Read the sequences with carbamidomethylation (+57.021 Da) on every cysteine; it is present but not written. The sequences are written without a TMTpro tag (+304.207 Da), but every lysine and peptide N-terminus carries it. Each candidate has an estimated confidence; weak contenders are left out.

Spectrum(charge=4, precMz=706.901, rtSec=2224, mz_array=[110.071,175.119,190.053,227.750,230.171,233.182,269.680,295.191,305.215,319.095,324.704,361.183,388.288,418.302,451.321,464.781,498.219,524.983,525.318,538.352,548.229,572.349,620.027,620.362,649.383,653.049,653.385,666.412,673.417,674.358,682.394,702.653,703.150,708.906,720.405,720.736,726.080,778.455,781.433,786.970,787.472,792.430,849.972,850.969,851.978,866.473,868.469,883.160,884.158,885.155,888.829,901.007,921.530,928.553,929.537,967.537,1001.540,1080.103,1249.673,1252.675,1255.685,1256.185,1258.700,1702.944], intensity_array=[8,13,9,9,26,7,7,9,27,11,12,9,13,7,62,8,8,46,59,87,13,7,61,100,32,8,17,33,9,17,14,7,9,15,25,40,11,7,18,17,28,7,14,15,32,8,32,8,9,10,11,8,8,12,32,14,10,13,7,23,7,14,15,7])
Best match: QRPLEKPDGLDVSDQSK
Assignment confidence: 90%
Modifications: only the fixed ones
Elemental formula: C104[13C]21H209N27[15N]6O39
Backbone bonds with an ion: 9 of 16
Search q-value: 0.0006
Protein's organism: Homo sapiens
Neutral mass: 2823.575 Da
Ions assigned: 269.680 (y2++) | 295.191 (b2++) | 305.215 (intact tag) | 324.704 (y3-H2O++) | 451.321 (y1) | 464.781 (b5++) | 498.219 (internal-PDGLD) | 524.983 (b8+++) | 525.318 (b8+++ isotope) | 538.352 (y2) | 572.349 (b2-NH3) | 620.027 (b11+++) | 620.362 (b11+++ isotope) | 649.383 (y3-NH3) | 653.049 (b12+++) | 653.385 (b12+++ isotope) | 666.412 (y3) | 702.653 (prec-NH3++++) | 720.405 (b14+++) | 720.736 (b14+++ isotope) | 778.455 (b8-NH3++) | 781.433 (y4) | 786.970 (b8++) | 787.472 (b8++ isotope) | 868.469 (y5) | 928.553 (b5) | 929.537 (b11++) | 967.537 (y6) | 1080.103 (b14++) | 1252.675 (y9)

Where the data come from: The specimen is from Homo sapiens. Digestion: trypsin. MS2 fragmentation method: HCD.